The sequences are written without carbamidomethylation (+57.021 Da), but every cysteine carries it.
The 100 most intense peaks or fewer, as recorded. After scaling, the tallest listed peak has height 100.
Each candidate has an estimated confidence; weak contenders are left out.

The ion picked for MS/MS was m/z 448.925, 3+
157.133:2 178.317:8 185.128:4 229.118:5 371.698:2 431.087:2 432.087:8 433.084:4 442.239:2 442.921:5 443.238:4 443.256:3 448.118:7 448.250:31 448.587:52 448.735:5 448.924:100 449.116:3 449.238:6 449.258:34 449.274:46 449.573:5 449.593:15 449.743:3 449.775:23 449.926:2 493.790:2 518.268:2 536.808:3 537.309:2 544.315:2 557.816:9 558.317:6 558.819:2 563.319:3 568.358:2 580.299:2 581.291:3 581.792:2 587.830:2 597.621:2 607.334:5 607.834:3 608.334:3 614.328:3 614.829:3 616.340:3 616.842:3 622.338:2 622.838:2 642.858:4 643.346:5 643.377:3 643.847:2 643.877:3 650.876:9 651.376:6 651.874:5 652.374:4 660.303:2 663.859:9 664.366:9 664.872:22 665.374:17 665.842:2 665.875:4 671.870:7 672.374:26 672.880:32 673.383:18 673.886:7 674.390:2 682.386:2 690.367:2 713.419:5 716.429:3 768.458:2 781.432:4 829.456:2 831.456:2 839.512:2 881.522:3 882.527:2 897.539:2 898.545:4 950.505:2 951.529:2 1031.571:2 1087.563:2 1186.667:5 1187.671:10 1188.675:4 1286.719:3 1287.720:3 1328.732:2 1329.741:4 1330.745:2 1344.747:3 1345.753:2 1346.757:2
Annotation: 442.921 p-H2O^3; 443.256 p-H2O^3 13C; 448.924 p^3; 449.258 p^3 13C; 449.593 p^3 13C2; 449.926 p^3 13C3; 493.790 y8^2; 544.315 y9^2; 587.830 y10^2; 607.334 y11-H2O^2; 607.834 y11-H2O^2 13C; 608.334 y11-H2O^2 13C2; 616.340 y11^2; 616.842 y11^2 13C; 672.880 p^2; 673.383 p^2 13C; 673.886 p^2 13C2; 674.390 p^2 13C3; 716.429 c7; 831.456 c8; 1031.571 c10; 1186.667 c11-H; 1187.671 c11; 1188.675 c11 13C
Assignment: LGSTQVLDTVRR
Certainty: confident, 99%
Modifications: none
Elemental formula: C56H101N19O19
Calculated mass: 1343.7521 Da
Bonds covered: 8 of 11
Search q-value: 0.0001
Neutral mass: 1343.753 Da
Order not shown by the fragments: Q5-L7, T9-V10

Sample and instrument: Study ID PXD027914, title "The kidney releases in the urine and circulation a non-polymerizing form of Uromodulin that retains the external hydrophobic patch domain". Sample conditions: organism: Homo sapiens; method: Orbitrap Fusion Lumos, trypsin digest, EThcD. Proteins were subjected to digestion with trypsin. The fragmentation method was EThcD.